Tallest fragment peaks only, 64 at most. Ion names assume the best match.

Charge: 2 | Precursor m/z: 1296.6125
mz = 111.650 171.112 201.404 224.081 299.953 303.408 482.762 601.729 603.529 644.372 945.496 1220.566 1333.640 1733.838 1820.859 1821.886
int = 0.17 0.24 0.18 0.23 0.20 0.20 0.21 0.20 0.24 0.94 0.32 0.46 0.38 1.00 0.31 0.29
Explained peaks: b2 (171.112) | y6 (644.372) | y9 (945.496) | y11 (1220.566) | y12 (1333.640) | y16 (1733.838) | y17 (1820.859)
Suggested sequence: GIEEEDVSPGFVLC[Carbamidomethyl]DTAEPITTGR
Confidence: fairly confident
Alternatives: nothing close
Modifications: carbamidomethylation on C14; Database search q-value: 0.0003; Order taken from the database: G1-I2, E3-V7, P9-V12, C14-D15, T16-E18, P19-R24

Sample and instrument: The protease here was trypsin. How were the spectra acquired? On Q Exactive, using HCD.